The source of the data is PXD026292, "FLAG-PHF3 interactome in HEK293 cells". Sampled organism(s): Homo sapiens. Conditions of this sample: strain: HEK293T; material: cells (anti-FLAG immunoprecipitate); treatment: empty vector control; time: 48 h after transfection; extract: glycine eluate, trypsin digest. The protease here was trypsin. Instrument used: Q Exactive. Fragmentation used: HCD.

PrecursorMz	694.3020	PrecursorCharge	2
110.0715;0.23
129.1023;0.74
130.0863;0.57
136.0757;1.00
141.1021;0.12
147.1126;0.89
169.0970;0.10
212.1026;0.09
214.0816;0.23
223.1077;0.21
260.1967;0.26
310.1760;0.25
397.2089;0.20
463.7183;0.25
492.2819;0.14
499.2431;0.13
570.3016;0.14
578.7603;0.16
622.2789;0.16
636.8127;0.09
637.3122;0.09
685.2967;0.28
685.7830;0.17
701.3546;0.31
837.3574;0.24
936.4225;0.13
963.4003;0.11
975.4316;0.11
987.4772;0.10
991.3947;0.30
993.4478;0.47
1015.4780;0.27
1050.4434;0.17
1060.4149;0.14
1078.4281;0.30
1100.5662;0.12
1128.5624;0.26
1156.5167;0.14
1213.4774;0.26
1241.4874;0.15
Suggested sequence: GSSYGVTSTESYK and a sodium ion in place of a proton (+21.982 Da), position not fixed by the fragments [high]
Peak assignments: 147.1126 [y1 +K]; 310.1760 [y2 +Y]; 397.2089 [y3 +S]; 837.3574 [y7]; 936.4225 [y8 +V]; 993.4478 [y9 +G]; 1156.5167 [y10 +Y]; 578.7603 [y10^2]; 622.2789 [y11^2 +S]; 991.3947 [b10]; 1078.4281 [b11 +S]; 1241.4874 [b12 +Y]; 129.1023 [y1-18]; 130.0863 [y1-17]; 975.4316 [y9-18]; 214.0816 [b3-18]; 1060.4149 [b11-18]; 963.4003 [a10]; 685.2967 [precursor-18^2]; 685.7830 [precursor-17^2]; 136.0757 [imm(Y)]